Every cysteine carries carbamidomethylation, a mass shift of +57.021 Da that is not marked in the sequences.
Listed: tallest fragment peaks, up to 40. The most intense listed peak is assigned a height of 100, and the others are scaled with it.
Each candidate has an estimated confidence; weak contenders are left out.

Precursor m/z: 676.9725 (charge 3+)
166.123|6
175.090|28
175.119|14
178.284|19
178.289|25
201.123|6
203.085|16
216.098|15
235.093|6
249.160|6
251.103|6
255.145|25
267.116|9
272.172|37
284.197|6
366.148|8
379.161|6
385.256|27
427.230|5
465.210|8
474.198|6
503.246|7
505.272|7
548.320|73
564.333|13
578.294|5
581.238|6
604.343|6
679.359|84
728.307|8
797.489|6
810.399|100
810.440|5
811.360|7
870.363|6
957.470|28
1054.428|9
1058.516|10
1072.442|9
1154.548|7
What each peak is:
m/z 175.12: y1 +R
m/z 272.17: y2 +P
m/z 385.26: y3 +L
m/z 548.32: y4 +Y
m/z 679.36: y5 +M
m/z 810.40: y6 +M
m/z 957.47: y7 +F
m/z 1058.52: y8 +T
m/z 203.09: b2 +AM
m/z 366.15: b3 +Y
m/z 581.24: b5 +SQ
m/z 728.31: b6 +F
m/z 1072.44: b9 +ENT
m/z 255.15: y2-NH3
m/z 1154.55: y9-H2O
m/z 1054.43: b9-H2O
m/z 175.09: a2
m/z 216.10: int(SQ)
m/z 251.10: int(YS)
m/z 379.16: int(YSQ)
Peptide: AMYSQFENTFMMYLPR
Match confidence: 99%
Formula: C92H133N21O25S3
Precursor error: +0.6 ppm
Share of listed intensity explained: 76%
Protein's organism: Escherichia coli
Measured neutral mass: 2027.896 Da
Stretches of unproven order: A1-M2, S4-Q5, E7-N8

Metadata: Taxon: Escherichia coli. Recorded for this sample: run type: fraction series; strain: K12; material: affinity pull-down eluate from cell lysate; genotype: SPA-tagged yacL; treatment: anti-FLAG pull-down, bait YacL; extract: sulfo-SDA crosslinked tryptic peptides, peptide size exclusion fraction; fraction: SEC fraction 08. Protein cleavage by trypsin. Acquisition was done on Orbitrap Fusion Lumos.